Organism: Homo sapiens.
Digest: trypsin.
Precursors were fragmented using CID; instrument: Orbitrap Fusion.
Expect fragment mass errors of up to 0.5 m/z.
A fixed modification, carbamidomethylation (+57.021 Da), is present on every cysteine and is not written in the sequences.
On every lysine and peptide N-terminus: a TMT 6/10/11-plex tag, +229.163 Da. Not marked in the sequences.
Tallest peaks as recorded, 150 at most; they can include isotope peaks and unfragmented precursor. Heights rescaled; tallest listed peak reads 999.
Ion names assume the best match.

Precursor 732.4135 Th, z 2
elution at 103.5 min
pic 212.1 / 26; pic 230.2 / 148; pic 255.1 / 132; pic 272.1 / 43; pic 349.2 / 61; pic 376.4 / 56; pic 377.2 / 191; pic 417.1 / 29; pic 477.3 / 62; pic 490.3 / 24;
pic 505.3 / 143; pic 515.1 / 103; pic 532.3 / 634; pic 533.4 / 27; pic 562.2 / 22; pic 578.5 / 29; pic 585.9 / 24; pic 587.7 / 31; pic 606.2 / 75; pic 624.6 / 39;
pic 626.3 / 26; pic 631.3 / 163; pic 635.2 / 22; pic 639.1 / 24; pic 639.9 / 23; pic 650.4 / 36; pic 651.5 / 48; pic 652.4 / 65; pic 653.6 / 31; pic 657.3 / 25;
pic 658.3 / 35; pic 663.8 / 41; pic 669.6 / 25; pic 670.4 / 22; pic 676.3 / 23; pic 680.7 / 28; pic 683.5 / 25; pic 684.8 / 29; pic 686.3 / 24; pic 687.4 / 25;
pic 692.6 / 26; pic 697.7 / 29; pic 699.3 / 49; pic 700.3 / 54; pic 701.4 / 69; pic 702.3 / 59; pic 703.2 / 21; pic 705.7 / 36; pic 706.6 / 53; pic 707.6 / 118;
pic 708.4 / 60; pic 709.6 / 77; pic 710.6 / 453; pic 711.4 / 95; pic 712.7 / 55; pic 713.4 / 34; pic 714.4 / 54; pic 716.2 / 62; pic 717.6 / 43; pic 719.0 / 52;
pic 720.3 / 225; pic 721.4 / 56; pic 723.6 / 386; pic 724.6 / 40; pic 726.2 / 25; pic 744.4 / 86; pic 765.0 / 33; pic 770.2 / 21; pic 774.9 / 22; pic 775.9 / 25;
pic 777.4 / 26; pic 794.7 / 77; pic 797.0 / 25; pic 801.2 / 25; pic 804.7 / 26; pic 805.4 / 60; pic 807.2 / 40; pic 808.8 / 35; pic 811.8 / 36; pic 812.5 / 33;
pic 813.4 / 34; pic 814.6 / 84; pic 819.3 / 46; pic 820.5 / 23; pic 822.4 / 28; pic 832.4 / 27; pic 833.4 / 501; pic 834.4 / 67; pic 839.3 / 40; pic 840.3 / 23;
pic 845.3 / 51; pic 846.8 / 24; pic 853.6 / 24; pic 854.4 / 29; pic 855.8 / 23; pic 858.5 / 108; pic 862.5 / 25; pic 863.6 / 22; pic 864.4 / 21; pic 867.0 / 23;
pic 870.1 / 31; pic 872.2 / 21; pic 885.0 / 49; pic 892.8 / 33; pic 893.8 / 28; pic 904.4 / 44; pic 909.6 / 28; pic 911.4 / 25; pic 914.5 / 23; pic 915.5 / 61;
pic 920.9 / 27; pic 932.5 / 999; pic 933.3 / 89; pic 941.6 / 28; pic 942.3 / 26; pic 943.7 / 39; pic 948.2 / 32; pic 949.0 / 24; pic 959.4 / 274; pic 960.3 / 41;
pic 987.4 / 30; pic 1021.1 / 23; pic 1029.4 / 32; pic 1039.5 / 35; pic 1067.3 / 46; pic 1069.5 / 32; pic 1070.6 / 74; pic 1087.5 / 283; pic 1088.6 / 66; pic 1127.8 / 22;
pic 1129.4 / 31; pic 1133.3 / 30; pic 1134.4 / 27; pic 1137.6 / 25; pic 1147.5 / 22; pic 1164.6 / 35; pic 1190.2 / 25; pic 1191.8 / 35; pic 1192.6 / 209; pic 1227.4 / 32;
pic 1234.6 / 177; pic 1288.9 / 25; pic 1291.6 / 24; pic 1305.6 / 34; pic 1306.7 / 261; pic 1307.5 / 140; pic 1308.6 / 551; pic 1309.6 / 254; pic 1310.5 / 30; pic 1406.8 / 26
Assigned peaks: 272.1 is y2, 532.3 is y4, 631.3 is y5, 744.4 is y6, 858.5 is y7, 959.4 is y8, 1087.5 is y9, 377.2 is b1, 505.3 is b2, 606.2 is b3, 720.3 is b4, 833.4 is b5, 932.5 is b6, 1192.6 is b8, 255.1 is y2-NH3, 515.1 is y4-NH3, 1069.5 is y9-H2O, 1070.6 is y9-NH3, 914.5 is b6-H2O, 915.5 is b6-NH3, 349.2 is a1, 477.3 is a2, 723.6 is prec-H2O++, 533.4 is y4 M+1, 721.4 is b4 M+1, 834.4 is b5 M+1, 933.3 is b6 M+1, 960.3 is y8 M+1, 1088.6 is y9 M+1
Interpretation: FQTNLVPYPR (0.99)
Elemental formula: C66[13C]4H107N16[15N]O17
Theoretical neutral mass: 1462.8135 Da
Mass error: -0.7 ppm
Matched intensity: 46%
Bond coverage: 7 of 9
Precursor neutral mass: 1462.812 Da
Termini: one end was not made by the enzyme
Order taken from the database: P7-Y8, P9-R10